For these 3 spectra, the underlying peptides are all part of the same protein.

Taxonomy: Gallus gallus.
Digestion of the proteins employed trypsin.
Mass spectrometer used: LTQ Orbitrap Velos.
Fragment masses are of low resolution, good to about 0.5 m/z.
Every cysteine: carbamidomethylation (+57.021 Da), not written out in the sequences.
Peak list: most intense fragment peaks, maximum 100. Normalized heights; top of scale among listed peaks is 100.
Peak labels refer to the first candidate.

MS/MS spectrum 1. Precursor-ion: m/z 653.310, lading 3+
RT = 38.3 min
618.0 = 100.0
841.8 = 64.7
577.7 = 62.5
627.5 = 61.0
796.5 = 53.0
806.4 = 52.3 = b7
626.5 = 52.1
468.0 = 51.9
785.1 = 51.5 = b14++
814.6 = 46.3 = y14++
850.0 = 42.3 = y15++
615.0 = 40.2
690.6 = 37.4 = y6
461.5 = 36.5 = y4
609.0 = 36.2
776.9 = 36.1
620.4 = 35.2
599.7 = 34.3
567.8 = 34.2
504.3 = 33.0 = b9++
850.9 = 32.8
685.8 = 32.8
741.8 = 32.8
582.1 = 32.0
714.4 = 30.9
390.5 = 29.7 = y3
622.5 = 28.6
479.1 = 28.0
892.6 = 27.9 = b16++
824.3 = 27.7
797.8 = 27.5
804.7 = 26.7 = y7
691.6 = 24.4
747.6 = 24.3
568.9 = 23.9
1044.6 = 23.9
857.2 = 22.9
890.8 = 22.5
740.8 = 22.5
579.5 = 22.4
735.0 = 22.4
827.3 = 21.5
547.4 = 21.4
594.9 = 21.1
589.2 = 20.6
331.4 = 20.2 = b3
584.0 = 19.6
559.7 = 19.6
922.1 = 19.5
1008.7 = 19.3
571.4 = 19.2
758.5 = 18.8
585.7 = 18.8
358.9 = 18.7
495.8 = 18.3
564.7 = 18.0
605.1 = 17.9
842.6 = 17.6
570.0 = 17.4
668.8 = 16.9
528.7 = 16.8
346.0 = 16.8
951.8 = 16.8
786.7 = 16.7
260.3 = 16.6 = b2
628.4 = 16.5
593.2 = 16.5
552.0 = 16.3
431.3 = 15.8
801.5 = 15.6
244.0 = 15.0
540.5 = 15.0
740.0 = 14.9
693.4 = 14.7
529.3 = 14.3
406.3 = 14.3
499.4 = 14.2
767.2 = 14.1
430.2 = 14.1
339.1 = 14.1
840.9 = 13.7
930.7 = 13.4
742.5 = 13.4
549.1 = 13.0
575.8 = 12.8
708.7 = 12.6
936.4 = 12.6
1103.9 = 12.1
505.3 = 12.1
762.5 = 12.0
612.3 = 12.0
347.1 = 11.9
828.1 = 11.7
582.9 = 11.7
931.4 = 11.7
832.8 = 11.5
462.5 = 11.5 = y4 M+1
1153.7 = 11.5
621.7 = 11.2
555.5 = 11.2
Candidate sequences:
  VCAAKFESNFNTQATNR - near certain

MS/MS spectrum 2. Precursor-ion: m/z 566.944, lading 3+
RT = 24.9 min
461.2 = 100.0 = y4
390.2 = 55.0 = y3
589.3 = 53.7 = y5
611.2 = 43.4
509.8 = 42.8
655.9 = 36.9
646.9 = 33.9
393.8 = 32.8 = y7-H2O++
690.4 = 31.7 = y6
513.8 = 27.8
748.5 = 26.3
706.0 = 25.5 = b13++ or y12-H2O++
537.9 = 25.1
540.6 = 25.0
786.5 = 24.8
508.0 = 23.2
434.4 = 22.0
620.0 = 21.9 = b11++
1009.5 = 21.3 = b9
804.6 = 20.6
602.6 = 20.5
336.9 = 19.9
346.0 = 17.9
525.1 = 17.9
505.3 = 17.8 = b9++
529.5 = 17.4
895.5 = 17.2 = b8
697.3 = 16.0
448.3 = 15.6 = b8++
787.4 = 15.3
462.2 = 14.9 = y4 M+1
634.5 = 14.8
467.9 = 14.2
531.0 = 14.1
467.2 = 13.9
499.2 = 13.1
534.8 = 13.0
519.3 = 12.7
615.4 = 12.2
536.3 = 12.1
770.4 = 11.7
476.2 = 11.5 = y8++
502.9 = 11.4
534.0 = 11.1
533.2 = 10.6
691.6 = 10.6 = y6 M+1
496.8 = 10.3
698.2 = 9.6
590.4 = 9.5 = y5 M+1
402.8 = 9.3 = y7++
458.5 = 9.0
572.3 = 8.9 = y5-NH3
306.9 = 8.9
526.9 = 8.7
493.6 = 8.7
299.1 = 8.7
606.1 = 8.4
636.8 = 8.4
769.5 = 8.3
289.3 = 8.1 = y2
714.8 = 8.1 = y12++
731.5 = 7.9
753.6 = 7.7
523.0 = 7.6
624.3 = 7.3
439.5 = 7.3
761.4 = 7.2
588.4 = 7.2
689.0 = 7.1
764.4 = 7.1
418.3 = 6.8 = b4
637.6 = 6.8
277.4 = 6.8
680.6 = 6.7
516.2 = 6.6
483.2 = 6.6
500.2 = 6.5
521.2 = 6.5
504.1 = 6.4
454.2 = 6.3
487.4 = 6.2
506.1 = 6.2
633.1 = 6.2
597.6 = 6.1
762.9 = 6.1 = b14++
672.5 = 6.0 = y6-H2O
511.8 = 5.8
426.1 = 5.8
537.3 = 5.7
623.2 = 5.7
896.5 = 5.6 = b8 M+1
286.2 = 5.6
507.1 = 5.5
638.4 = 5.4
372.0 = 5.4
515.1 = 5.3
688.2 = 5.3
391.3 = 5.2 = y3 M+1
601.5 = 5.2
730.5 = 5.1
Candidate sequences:
  AAKFESNFNTQATNR - near certain

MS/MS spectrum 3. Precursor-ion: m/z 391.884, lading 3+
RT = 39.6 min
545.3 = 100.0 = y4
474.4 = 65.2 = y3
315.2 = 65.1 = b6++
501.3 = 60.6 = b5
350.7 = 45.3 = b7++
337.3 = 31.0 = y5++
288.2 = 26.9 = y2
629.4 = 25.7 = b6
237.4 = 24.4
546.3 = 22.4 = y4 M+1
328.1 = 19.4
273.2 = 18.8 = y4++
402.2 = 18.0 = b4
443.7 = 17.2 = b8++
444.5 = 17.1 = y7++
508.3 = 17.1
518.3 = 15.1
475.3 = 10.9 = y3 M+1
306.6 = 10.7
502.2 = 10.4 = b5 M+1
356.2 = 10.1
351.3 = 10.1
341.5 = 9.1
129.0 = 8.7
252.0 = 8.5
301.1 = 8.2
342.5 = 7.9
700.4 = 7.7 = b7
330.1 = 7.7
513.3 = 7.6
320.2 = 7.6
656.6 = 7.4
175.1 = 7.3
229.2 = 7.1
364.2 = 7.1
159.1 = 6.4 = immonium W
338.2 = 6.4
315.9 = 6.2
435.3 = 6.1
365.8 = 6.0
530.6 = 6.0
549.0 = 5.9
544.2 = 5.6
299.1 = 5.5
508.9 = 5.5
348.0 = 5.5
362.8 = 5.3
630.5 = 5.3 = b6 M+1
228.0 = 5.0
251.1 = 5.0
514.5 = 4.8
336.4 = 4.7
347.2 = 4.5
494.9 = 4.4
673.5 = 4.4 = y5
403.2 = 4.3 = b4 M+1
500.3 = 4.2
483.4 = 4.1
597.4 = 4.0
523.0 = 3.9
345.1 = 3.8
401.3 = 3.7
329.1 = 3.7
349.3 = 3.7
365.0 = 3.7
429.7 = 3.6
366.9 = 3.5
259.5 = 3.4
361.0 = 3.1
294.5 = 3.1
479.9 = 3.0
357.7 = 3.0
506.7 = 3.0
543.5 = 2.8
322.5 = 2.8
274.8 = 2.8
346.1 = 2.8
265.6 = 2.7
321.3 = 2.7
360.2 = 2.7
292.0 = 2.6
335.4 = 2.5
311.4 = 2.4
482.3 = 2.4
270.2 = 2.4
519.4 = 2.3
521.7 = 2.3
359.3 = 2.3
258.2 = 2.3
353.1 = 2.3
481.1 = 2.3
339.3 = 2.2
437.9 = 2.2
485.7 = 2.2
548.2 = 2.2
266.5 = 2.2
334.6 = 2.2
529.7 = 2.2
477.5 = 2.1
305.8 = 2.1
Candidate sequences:
  KGTDVQAWIR - near certain

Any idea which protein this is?
Lysozyme C (LYZ, P00698).

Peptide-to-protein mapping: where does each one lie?
VCAAKFESNFNTQATNR (47-63), AAKFESNFNTQATNR (49-63), KGTDVQAWIR (134-143).

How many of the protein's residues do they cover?
Coverage 18% (27/147 residues).